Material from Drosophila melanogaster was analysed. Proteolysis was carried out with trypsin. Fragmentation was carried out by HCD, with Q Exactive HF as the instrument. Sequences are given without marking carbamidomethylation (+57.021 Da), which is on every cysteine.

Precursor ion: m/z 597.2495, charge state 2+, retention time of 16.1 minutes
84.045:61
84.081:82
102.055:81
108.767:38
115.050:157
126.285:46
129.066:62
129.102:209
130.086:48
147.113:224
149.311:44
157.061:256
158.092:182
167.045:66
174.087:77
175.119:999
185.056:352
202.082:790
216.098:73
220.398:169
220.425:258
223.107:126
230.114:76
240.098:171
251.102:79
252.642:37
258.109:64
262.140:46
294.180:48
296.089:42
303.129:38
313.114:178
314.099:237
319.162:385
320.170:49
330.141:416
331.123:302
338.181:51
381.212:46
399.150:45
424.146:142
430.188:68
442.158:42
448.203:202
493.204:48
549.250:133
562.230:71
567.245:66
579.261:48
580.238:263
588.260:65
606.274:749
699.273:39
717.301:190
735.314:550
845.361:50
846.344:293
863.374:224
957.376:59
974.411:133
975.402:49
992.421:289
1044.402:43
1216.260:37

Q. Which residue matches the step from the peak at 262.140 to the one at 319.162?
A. The gap comes to 57.022. The residue that fits is glycine (G), residue mass 57.021.

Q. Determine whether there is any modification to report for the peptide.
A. None to report.

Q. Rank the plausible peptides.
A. {"SNEQEGTEGDK": "confident, 99%"}

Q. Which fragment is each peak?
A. imm. E-H2O at 84.045 | imm. K-NH3 at 84.081 | imm. E at 102.055 | y1-H2O at 129.102 | y1-NH3 at 130.086 | y1 at 147.113 | a2 at 174.087 | b2-NH3 at 185.056 | b2 at 202.082 | internal-EQ-CO at 230.114 | internal-EQ-H2O at 240.098 | internal-EQ at 258.109 | y2 at 262.140 | a3 at 303.129 | b3-H2O at 313.114 | b3-NH3 at 314.099 | y3 at 319.162 | b3 at 331.123 | y4-H2O at 430.188 | b4-NH3 at 442.158 | y4 at 448.203 | y5 at 549.250 | y6-H2O at 588.260 | y6 at 606.274 | y7-H2O at 717.301 | y7 at 735.314 | y8-H2O at 845.361 | y8-NH3 at 846.344 | y8 at 863.374 | y9-H2O at 974.411 | y9 at 992.421